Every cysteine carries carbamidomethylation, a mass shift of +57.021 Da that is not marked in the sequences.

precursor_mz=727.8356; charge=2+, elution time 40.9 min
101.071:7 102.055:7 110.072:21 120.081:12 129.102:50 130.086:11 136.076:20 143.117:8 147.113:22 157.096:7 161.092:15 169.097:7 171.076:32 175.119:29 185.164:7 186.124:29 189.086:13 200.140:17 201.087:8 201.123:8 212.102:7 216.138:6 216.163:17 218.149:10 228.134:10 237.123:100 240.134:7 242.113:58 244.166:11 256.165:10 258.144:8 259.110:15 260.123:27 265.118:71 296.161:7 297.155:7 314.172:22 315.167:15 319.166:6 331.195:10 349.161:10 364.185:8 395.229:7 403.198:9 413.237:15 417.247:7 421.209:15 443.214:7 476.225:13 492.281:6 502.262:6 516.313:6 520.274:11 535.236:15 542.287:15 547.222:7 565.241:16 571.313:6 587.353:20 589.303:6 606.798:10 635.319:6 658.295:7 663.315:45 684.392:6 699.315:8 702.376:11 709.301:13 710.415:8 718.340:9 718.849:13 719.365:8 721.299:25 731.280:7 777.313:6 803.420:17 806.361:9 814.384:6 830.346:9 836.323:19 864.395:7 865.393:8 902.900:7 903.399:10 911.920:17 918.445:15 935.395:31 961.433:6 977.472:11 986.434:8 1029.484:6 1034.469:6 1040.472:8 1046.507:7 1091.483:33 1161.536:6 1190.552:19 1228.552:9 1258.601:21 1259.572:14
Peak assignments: 102.055 is imm. E, 136.076 is imm. Y, 237.123 is a_2, 256.165 is internal VGV, 265.118 is b_2, 297.155 is internal GEK-H2O, 314.172 is internal VVD, 315.167 is internal GEK, 364.185 is b_3, 403.198 is b_4-H2O, 421.209 is b_4, 492.281 is a_5, 502.262 is b_5-H2O, 520.274 is b_5, 535.236 is y_5, 721.299 is y_7, 836.323 is y_8, 935.395 is y_9, 1034.469 is y_10, 1091.483 is y_11, 1190.552 is y_12
Leading candidate: TYVGVVDGEKEGDS
Certainty: 0.99
Mods: none
Formula: C61H95N15O26
Monoisotopic mass: 1453.6573 Da
Error: -0.4 ppm
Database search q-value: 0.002
From protein: Villin-1 (Vil1, Q62468)
Protein positions: 206-219
Precursor neutral mass: 1453.657 Da
Peptide ends: one end was not made by the enzyme
Order not fixed by the main ion series: T1-Y2, G8-E9, K10-S14

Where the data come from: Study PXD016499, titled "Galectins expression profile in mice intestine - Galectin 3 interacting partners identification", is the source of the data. The specimen is from Mus musculus. Sample details: strain: C57BL/6; material: jejunum enterocytes. Digestion of the proteins employed trypsin. Fragmented by HCD.